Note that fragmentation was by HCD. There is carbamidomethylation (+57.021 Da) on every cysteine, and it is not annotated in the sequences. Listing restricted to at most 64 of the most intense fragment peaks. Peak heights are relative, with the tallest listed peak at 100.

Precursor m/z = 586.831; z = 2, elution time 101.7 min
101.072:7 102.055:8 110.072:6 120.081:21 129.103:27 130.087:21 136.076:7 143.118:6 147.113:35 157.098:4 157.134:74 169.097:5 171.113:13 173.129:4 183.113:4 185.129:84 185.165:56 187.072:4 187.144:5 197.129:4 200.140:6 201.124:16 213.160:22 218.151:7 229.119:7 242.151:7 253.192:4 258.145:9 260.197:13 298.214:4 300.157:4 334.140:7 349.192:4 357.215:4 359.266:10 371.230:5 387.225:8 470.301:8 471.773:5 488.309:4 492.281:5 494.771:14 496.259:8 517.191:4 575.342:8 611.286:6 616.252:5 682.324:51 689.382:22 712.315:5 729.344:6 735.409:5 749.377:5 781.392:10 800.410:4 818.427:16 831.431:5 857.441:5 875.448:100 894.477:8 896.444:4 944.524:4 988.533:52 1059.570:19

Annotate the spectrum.
102.055 imm(E), 129.103 y1-18, 130.087 y1-17, 143.118 internal LG-28, 147.113 y1, 157.134 a2, 171.113 internal LG, 185.129 b2, 185.165 internal VL-28, 187.072 internal GE, 201.124 internal EV-28, 213.160 internal VL, 229.119 internal EV, 242.151 internal ALG, 260.197 y2, 298.214 b3, 300.157 internal LGE, 359.266 y3, 470.301 y4-18, 488.309 y4, 494.771 y9^2+, 575.342 y5, 689.382 y6, 800.410 y7-18, 818.427 y7, 857.441 y8-18, 875.448 y8, 896.444 b9-17, 988.533 y9, 1059.570 y10

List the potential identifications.
LALGENSEVLK (99%)

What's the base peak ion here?
At m/z 875.448: y8, corresponding to the last 8 residues (GENSEVLK), charge 1+.

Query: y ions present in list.
y1, y2, y3, y4, y5, y6, y7, y8, y9 and y10.

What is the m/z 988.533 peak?
m/z 988.533 is labelled y9, which refers to the last 9 residues (LGENSEVLK), charge 1+.

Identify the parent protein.
Aspartate aminotransferase, mitochondrial (GOT2, P00505), residues 112 to 122.